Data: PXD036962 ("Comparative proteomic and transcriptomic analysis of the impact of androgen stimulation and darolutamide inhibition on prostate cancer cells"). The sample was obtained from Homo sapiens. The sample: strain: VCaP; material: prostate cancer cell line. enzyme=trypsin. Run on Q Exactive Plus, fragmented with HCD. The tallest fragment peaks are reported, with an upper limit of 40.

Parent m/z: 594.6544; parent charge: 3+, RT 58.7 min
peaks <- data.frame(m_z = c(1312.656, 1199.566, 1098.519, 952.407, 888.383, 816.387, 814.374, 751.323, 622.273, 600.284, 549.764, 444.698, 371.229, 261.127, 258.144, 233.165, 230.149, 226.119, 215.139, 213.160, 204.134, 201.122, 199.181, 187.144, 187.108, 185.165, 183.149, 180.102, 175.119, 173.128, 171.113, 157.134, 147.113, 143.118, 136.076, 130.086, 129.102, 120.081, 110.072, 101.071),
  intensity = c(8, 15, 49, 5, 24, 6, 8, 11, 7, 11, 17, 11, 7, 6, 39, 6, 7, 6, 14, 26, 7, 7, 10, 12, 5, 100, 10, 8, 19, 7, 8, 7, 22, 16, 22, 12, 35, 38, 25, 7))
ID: IVSGIITPIHEQW[+31.9898]EK
How sure: 0.85
Other possibilities: none found
Molecular formula: C81H128N20O25 | Monoisotopic mass: 1780.9359 Da | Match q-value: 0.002 | Source protein: Proteasome inhibitor PI31 subunit (PSMF1, Q92530) | Protein positions: 134-148 | Organism: Homo sapiens | Measured neutral mass: 1780.941 Da
Fragment annotation: immonium Q 101.071 | immonium H 110.072 | y1-H2O 129.102 | y1-NH3 130.086 | GI-CO internal 143.118 | y1 147.113 | GI internal 171.113 | a2 185.165 | VS internal 187.108 | IT-CO internal 187.144 | b2 213.160 | IT internal 215.139 | y2-H2O 258.144 | SGII internal 371.229 | y6++ 444.698 | y8++ 549.764 | y9++ 600.284 | y5 751.323 | y6 888.383 | y8 1098.519 | y9 1199.566 | y10 1312.656